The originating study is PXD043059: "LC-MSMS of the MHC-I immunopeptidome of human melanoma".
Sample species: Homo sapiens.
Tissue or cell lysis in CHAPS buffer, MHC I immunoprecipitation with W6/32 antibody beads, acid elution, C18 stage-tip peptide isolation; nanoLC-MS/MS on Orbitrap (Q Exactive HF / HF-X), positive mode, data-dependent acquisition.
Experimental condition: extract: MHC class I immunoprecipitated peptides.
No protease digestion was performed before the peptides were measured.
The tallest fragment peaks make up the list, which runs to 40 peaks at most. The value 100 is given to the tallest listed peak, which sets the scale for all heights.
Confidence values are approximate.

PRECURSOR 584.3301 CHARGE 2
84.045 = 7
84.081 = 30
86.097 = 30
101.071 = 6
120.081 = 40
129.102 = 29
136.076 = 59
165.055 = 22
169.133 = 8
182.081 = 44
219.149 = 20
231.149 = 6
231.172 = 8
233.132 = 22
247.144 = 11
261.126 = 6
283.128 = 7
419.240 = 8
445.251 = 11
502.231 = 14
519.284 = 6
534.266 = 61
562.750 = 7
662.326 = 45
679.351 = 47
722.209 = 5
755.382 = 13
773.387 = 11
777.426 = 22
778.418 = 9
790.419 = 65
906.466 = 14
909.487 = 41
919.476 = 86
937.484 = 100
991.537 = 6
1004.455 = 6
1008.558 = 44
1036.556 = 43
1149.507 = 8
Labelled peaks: 84.045 -> imm. Q-NH3; 84.081 -> imm. K-NH3; 86.097 -> imm. L/I; 101.071 -> imm. Q; 120.081 -> imm. F; 136.076 -> imm. Y; 219.149 -> int(FV-CO); 231.172 -> y2; 247.144 -> int(FV); 419.240 -> b3; 534.266 -> b4; 662.326 -> b5; 773.387 -> b6-NH3; 790.419 -> b6; 909.487 -> a7; 919.476 -> b7-H2O; 937.484 -> b7; 1008.558 -> a8; 1036.556 -> b8
Plausible peptides:
1) RYVDQKFVL - 99%
Mods: none
Elemental formula: C55H86N14O14
Matched intensity: 70%
Backbone bonds with an ion: 6 of 8
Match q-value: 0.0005